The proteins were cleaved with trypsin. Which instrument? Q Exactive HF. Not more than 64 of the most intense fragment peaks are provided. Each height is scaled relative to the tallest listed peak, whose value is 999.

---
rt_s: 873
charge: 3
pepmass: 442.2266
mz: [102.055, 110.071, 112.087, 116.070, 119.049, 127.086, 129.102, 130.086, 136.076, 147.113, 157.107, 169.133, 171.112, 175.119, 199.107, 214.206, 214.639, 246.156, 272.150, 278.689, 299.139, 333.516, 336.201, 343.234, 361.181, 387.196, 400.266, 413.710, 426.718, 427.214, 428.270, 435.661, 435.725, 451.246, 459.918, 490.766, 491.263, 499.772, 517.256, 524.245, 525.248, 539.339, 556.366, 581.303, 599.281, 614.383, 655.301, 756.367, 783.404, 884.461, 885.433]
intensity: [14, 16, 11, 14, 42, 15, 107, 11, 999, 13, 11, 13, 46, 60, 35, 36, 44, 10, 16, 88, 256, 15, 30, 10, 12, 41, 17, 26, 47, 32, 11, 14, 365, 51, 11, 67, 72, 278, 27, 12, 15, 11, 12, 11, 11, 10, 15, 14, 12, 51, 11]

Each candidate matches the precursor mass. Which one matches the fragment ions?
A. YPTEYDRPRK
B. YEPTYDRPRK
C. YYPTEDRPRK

YYPTEDRPRK (C).

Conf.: 99%
Fragment ions:
| m/z | ion |
|---|---|
| 102.055 | E immonium |
| 112.087 | R-NH3 immonium |
| 129.102 | y1-H2O |
| 130.086 | y1-NH3 |
| 136.076 | Y immonium |
| 147.113 | y1 |
| 171.112 | internal PT-CO |
| 199.107 | internal PT |
| 278.689 | y4++ |
| 299.139 | a2 |
| 333.516 | y8+++ |
| 336.201 | y5++ |
| 400.266 | y3 |
| 451.246 | y7++ |
| 490.766 | y8-H2O++ |
| 491.263 | y8-NH3++ |
| 499.772 | y8++ |
| 539.339 | y4-NH3 |
| 556.366 | y4 |
| 581.303 | y9++ |
| 599.281 | internal PTEDR |
| 783.404 | y6-NH3 |
| 884.461 | y7-NH3 |